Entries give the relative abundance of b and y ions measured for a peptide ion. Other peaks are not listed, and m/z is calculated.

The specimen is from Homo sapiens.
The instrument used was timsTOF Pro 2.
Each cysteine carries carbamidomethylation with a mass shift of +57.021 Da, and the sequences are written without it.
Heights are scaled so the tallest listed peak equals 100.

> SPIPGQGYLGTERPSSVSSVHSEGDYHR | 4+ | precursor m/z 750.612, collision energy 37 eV
```text
298.176, int 91 [b3]
452.250, int 71 [b5]
475.241, int 49 [y3]
500.715, int 100 [y8^2+]
590.268, int 33 [y4]
637.281, int 58 [y11^2+]
647.290, int 56 [y5]
776.332, int 48 [y6]
822.374, int 60 [y15^2+]
863.364, int 54 [y7]
900.425, int 29 [y16^2+]
907.458, int 71 [b18^2+]
1000.423, int 41 [y8]
1043.980, int 84 [y19^2+]
1273.556, int 45 [y11]
```

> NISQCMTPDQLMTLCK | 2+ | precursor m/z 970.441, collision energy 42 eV
```text
443.225, int 99 [b4]
603.255, int 100 [b5]
652.316, int 94 [y5]
734.296, int 89 [b6]
765.400, int 63 [y6]
835.344, int 45 [b7]
893.458, int 56 [y7]
1105.538, int 83 [y9]
```

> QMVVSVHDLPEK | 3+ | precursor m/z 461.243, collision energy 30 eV
```text
369.693, int 100 [y6^2+]
373.208, int 76 [y3]
448.718, int 71 [b8^2+]
458.243, int 15 [b4]
462.743, int 73 [y8^2+]
486.292, int 63 [y4]
512.277, int 57 [y9^2+]
601.319, int 34 [y5]
627.332, int 54 [y11^2+]
644.344, int 43 [b6]
738.378, int 66 [y6]
837.446, int 54 [y7]
924.479, int 52 [y8]
```

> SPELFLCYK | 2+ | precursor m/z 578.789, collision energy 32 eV
```text
310.176, int 15 [y2]
314.135, int 41 [b3]
427.219, int 24 [b4]
470.207, int 51 [y3]
574.287, int 33 [b5]
583.291, int 44 [y4]
687.371, int 27 [b6]
730.359, int 100 [y5]
843.443, int 36 [y6]
847.402, int 14 [b7]
972.486, int 15 [y7]
1069.539, int 18 [y8]
```

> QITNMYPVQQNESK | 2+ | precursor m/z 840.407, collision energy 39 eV
```text
234.145, int 100 [y2]
457.241, int 62 [b4]
588.281, int 53 [b5]
605.289, int 48 [y5]
733.348, int 88 [y6]
751.344, int 96 [b6]
832.416, int 56 [y7]
929.469, int 71 [y8]
1092.532, int 59 [y9]
1337.615, int 38 [y11]
1438.663, int 75 [y12]
```

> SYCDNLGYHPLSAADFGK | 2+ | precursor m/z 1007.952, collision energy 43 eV
```text
351.203, int 74 [y3]
526.160, int 85 [b4]
537.267, int 100 [y5]
608.304, int 75 [y6]
640.203, int 86 [b5]
695.336, int 37 [y7]
808.420, int 94 [y8]
905.473, int 84 [y9]
1262.616, int 64 [y12]
```

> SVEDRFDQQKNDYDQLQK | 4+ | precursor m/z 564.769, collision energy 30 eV
```text
388.255, int 97 [y3]
516.314, int 97 [y4]
631.341, int 47 [y5]
674.318, int 100 [b11^2+]
849.374, int 76 [b7]
909.431, int 81 [y7]
977.432, int 60 [b8]
1023.474, int 8 [y8]
```

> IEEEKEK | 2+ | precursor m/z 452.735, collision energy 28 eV
```text
372.177, int 53 [b3]
404.250, int 80 [y3]
501.219, int 44 [b4]
533.293, int 41 [y4]
662.336, int 100 [y5]
758.357, int 31 [b6]
791.378, int 75 [y6]
```

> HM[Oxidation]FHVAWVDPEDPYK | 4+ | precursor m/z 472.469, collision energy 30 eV
```text
285.102, int 27 [b2]
285.118, int 58 [b4^2+]
310.176, int 37 [y2]
334.652, int 33 [b5^2+]
370.171, int 100 [b6^2+]
374.679, int 13 [y6^2+]
407.229, int 58 [y3]
432.170, int 29 [b3]
432.193, int 6 [y7^2+]
522.256, int 24 [y4]
569.229, int 76 [b4]
651.298, int 39 [y5]
668.297, int 54 [b5]
739.334, int 42 [b6]
748.351, int 37 [y6]
925.414, int 23 [b7]
1139.509, int 25 [b9]
```

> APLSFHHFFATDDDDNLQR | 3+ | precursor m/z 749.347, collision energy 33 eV
```text
282.181, int 38 [b3]
303.178, int 29 [y2]
369.213, int 42 [b4]
395.703, int 45 [b7^2+]
416.262, int 41 [y3]
469.238, int 100 [b8^2+]
495.710, int 7 [y8^2+]
530.305, int 52 [y4]
542.772, int 44 [b9^2+]
546.234, int 48 [y9^2+]
578.290, int 41 [b10^2+]
628.814, int 55 [b11^2+]
645.331, int 37 [y5]
653.341, int 31 [b6]
686.328, int 64 [b12^2+]
728.821, int 31 [y12^2+]
743.841, int 46 [b13^2+]
760.358, int 28 [y6]
790.399, int 28 [b7]
797.350, int 41 [y13^2+]
858.868, int 37 [b15^2+]
865.880, int 50 [y14^2+]
875.385, int 44 [y7]
915.890, int 38 [b16^2+]
937.468, int 24 [b8]
939.414, int 11 [y15^2+]
982.930, int 17 [y16^2+]
990.412, int 34 [y8]
1039.472, int 25 [y17^2+]
1087.998, int 40 [y18^2+]
1091.460, int 34 [y9]
1162.497, int 39 [y10]
1309.566, int 20 [y11]
1456.634, int 28 [y12]
```

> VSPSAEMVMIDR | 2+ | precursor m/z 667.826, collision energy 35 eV
```text
371.193, int 58 [b4]
403.230, int 63 [y3]
534.270, int 100 [y4]
633.339, int 73 [y5]
702.313, int 79 [b7]
764.379, int 73 [y6]
893.422, int 86 [y7]
1051.491, int 75 [y9]
1148.544, int 73 [y10]
```